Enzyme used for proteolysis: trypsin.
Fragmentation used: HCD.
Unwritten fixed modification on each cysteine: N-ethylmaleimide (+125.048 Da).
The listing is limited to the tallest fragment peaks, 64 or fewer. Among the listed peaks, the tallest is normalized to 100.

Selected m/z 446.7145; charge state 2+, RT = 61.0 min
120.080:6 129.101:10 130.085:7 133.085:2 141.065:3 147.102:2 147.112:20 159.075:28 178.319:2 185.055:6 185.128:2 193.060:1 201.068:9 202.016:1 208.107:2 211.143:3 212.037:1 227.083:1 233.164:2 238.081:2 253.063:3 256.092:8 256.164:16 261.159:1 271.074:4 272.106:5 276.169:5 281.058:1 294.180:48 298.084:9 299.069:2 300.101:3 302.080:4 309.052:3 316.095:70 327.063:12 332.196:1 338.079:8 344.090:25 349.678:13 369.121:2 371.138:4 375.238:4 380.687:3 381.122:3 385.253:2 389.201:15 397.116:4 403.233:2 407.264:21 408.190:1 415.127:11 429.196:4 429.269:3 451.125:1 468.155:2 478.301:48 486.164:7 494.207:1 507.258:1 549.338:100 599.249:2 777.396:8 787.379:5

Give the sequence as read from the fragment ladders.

Precursor: m/z 446.7145; charge: 2+; neutral mass: 891.414 Da.

We read the y series from the C-terminus, starting from water plus a proton (19.018):
y1 147.112: +128.094 = K
y2 294.180: +147.068 = F
y3 407.264: +113.084 = L/I
y4 478.301: +71.037 = A
y5 549.338: +71.037 = A
y6 777.396: +228.058 = C(+125.05)
Gap between the last y ion and the whole peptide (MH+): 115.03 = D

b ladder (N-terminus first), start = proton (1.007):
b2 344.090: +343.083 = a gap that may be C(+125.05) + D (this step gives no order)
b3 415.127: +71.037 = A
b4 486.164: +71.037 = A
b5 599.249: +113.085 = L/I
Final b -> MH+ less water: 275.16 = a gap that may be F + K (this step gives no order)

The peptide DCAALFK is the match, with a theoretical mass of 891.416 Da. Caveat: nothing in these steps tells L from I.

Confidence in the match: near certain, 99%
Annotation: 147.112 [y1], 294.180 [y2], 407.264 [y3], 478.301 [y4], 549.338 [y5], 777.396 [y6], 389.201 [y6++], 344.090 [b2], 415.127 [b3], 486.164 [b4], 599.249 [b5], 129.101 [y1-H2O], 130.085 [y1-NH3], 276.169 [y2-H2O], 380.687 [y6-NH3++], 397.116 [b3-H2O], 468.155 [b4-H2O], 316.095 [a2], 185.128 [int(AL)], 233.164 [int(LF-CO)], 256.164 [int(AAL)], 261.159 [int(LF)], 272.106 [int(CA-CO)], 300.101 [int(CA)], 332.196 [int(ALF)], 371.138 [int(CAA)], 403.233 [int(AALF)], 120.080 [immonium F]